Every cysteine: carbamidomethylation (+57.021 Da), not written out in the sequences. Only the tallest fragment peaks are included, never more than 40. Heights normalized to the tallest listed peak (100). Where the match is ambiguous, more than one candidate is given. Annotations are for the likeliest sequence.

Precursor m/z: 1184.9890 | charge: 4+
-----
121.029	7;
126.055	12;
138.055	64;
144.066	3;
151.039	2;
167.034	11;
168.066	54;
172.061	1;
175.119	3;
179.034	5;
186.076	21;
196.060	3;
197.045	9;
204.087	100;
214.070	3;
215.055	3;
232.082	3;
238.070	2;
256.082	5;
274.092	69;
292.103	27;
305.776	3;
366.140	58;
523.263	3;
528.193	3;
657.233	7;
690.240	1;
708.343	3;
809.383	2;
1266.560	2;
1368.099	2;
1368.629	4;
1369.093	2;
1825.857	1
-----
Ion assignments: no assignments
Plausible peptides: unidentified
Measured neutral mass: 4735.927 Da

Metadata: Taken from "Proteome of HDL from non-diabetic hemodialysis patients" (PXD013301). Organism(s): Homo sapiens. The study characterises the protein composition of HDL particles isolated from plasma of non-diabetic hemodialysis patients and compares it with HDL from healthy potential kidney donors. Label-free quantification identifies HDL proteins that are more or less abundant in hemodialysis patients. Conditions of this sample: material: HDL from plasma; clinical group: hemodialysis, non-diabetic. Digestion enzyme: trypsin. Source instrument: Q Exactive.